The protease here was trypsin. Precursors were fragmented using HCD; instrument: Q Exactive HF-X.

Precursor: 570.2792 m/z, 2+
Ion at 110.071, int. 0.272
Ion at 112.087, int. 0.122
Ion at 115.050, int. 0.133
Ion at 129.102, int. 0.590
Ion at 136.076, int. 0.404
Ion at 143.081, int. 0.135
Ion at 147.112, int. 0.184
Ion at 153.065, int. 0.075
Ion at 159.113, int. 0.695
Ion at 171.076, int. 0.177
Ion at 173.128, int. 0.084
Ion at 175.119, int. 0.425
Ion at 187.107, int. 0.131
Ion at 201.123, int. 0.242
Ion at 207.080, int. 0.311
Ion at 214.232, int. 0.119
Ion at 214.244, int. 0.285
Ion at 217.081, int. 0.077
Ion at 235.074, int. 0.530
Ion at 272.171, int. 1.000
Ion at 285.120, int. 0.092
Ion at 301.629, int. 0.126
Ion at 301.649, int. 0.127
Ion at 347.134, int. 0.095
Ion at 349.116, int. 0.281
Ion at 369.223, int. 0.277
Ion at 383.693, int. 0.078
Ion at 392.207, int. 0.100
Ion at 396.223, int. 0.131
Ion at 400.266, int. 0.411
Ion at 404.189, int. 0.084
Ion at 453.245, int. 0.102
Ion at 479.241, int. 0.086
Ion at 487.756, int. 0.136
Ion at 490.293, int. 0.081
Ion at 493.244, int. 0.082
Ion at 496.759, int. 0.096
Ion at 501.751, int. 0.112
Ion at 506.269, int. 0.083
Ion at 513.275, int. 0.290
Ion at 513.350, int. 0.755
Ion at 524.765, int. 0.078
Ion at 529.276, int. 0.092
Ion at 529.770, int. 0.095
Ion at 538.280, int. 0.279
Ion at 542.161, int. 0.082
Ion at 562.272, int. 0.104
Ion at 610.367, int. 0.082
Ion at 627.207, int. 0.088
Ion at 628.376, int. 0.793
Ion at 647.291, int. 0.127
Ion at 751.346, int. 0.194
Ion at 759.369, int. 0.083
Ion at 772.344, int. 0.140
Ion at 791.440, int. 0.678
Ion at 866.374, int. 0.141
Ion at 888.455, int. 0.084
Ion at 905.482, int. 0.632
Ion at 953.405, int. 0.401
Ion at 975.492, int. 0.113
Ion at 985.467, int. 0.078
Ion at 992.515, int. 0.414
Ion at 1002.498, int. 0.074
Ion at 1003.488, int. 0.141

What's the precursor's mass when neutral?
It is 1138.544 Da, since (m/z − 1.00728) × 2 gives that value.

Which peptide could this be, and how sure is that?
M[Oxidation]SNYDIKPR (high, 99%)

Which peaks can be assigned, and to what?
112.09 = R-NH3 immonium | 136.08 = Y immonium | 171.08 = b2-CH4SO | 175.12 = y1 | 207.08 = a2 | 235.07 = b2 | 272.17 = y2 | 285.12 = b3-CH4SO | 349.12 = b3 | 396.22 = y6^2+ | 400.27 = y3 | 453.25 = y7^2+ | 487.76 = y8-H2O^2+ | 496.76 = y8^2+ | 513.35 = y4 | 538.28 = precursor-CH4SO^2+ | 610.37 = y5-H2O | 627.21 = b5 | 628.38 = y5 | 791.44 = y6 | 888.46 = y7-NH3 | 905.48 = y7 | 975.49 = y8-NH3 | 992.52 = y8

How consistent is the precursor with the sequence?
Computed m/z 570.2793, giving -0.2 ppm error.

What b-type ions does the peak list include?
b2, b3 and b5.

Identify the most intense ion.
m/z: 272.171 | Ion: y2 | Description: the last 2 residues (PR), charge 1+